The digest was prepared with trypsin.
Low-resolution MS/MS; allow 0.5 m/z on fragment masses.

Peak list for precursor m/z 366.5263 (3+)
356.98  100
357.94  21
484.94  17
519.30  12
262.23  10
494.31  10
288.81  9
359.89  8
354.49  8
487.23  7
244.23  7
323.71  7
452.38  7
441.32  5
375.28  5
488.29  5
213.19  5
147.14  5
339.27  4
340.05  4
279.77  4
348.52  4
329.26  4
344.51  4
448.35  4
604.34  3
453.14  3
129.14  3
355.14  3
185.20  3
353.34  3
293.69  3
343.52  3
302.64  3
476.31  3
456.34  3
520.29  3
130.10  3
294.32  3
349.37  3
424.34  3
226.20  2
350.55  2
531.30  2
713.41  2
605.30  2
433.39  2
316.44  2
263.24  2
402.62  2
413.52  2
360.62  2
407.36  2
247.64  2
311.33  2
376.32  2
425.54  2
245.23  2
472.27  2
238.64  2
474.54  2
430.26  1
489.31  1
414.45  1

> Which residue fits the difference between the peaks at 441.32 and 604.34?
With a residue mass of 163.06, tyrosine (Y) matches the gap of 163.02.

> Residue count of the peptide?
Number of residues: 10.

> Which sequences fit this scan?
KPGASYEAFK
Conf.: confident, 99%

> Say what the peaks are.
147.14 is y1, 226.20 is b2, 294.32 is y2, 329.26 is y5 2+, 441.32 is b5, 484.94 is y9 2+, 494.31 is y4, 604.34 is b6

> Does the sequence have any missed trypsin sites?
Missed sites: 0.

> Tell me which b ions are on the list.
b2, b5 and b6.

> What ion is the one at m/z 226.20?
The ion observed at m/z 226.20 is b2. It represents the first 2 residues (KP), charge 1+.